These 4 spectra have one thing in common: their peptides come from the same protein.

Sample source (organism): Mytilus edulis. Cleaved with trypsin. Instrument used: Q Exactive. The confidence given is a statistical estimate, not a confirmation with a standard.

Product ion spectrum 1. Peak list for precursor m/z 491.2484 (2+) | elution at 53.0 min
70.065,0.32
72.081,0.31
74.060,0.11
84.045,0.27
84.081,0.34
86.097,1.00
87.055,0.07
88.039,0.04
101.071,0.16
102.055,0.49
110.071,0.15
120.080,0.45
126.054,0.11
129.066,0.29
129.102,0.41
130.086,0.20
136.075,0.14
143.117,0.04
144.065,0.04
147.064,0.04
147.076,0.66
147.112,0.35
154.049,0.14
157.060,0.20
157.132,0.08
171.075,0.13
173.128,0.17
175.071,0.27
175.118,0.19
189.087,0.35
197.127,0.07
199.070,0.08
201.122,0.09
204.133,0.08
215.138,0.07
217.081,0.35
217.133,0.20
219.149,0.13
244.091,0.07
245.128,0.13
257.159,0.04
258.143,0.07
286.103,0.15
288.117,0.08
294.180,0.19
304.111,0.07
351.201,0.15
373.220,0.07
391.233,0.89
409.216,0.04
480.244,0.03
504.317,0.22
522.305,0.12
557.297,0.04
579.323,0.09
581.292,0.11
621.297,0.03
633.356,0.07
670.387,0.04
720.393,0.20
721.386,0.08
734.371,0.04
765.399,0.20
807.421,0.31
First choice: SEAITEFGK
Match confidence: 99%
Ion assignments:
147.112	y1+
204.133	y2+
351.201	y3+
480.244	y4+
581.292	y5+
217.081	b2+
288.117	b3+
129.102	y1-H2O+
130.086	y1-NH3+
199.070	b2-H2O+
189.087	a2+
74.060	immonium T
84.045	immonium E-H2O
84.081	immonium K-NH3
86.097	immonium L/I
102.055	immonium E
120.080	immonium F

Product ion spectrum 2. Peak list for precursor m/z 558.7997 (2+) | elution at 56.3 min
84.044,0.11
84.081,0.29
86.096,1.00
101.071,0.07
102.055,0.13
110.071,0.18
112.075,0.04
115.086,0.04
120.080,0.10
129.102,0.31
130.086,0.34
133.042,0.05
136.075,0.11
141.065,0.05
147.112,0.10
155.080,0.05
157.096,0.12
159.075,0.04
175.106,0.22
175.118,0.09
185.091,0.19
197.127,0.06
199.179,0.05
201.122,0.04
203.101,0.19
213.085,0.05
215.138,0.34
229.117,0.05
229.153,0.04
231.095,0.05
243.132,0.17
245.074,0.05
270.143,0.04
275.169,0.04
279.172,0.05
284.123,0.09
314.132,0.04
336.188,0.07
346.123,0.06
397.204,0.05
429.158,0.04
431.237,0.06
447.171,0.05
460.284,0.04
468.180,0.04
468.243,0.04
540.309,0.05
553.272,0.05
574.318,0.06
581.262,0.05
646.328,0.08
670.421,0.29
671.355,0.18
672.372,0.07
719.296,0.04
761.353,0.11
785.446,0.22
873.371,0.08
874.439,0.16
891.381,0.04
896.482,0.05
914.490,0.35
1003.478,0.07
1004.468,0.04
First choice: TTEDLPATIR
Match confidence: 99%
Ion assignments:
175.118	y1+
460.284	y4+
279.172	y5++
670.421	y6+
785.446	y7+
914.490	y8+
203.101	b2+
447.171	b4+
540.309	y5-NH3+
896.482	y8-H2O+
185.091	b2-H2O+
314.132	b3-H2O+
429.158	b4-H2O+
175.106	a2+
270.143	int. PAT
346.123	int. TED
397.204	int. DLPA
84.044	immonium E-H2O
86.096	immonium L/I
102.055	immonium E

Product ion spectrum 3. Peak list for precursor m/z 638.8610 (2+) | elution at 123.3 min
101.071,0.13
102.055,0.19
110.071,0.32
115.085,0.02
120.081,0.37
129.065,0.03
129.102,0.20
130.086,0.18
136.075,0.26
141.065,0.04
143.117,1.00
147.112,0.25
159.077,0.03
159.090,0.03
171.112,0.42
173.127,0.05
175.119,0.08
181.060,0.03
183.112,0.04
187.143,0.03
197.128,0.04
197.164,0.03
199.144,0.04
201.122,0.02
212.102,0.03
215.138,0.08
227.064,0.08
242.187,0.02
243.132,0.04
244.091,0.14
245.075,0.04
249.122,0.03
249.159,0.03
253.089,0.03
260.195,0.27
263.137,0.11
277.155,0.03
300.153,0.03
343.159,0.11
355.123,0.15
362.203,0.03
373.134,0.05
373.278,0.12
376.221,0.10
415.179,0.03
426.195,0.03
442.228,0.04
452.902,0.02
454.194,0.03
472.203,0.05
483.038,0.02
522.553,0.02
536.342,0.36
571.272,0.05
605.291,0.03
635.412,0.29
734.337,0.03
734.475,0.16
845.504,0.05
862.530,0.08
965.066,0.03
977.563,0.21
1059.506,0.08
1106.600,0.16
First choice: GLEDQVVYLLK
Match confidence: 99%
Ion assignments:
147.112	y1+
260.195	y2+
373.278	y3+
536.342	y4+
635.412	y5+
734.475	y6+
862.530	y7+
977.563	y8+
1106.600	y9+
171.112	b2+
300.153	b3+
415.179	b4+
129.102	y1-H2O+
130.086	y1-NH3+
242.187	y2-H2O+
845.504	y7-NH3+
143.117	a2+
199.144	int. VV
215.138	int. LE-CO
227.064	int. ED-H2O
243.132	int. LE
244.091	int. DQ
245.075	int. ED
249.159	int. YL-CO
263.137	int. VY
277.155	int. YL
343.159	int. DQV
355.123	int. EDQ-H2O
362.203	int. VVY
373.134	int. EDQ
376.221	int. VYL
442.228	int. DQVV
472.203	int. EDQV
101.071	immonium Q
102.055	immonium E
136.075	immonium Y

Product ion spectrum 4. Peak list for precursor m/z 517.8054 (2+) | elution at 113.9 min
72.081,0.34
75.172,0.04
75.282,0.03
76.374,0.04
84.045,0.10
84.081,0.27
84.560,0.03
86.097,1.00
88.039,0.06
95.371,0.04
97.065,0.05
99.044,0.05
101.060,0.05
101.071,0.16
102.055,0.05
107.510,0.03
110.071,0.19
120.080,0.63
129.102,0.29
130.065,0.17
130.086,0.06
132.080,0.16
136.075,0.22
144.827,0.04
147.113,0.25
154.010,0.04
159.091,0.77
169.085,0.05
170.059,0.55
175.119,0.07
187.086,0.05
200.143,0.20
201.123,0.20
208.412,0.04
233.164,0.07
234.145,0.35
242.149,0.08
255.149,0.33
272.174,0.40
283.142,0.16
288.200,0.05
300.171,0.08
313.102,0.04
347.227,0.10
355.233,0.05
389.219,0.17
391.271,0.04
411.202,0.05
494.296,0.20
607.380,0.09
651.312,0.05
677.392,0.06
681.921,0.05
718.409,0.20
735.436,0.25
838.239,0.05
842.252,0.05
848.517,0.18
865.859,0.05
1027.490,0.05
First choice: WLQLFLSK
Match confidence: 99%
Ion assignments:
147.113	y1+
234.145	y2+
347.227	y3+
494.296	y4+
607.380	y5+
735.436	y6+
848.517	y7+
300.171	b2+
129.102	y1-H2O+
130.086	y1-NH3+
718.409	y6-NH3+
411.202	b3-NH3+
272.174	a2+
201.123	int. LS
242.149	int. LQ
355.233	int. LQL
389.219	int. QLF
84.045	immonium Q-NH3
84.081	immonium K-NH3
86.097	immonium L/I
101.071	immonium Q
120.080	immonium F
159.091	immonium W

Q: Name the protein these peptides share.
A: PARP (MEDL_31155, A0A8S3S6V7).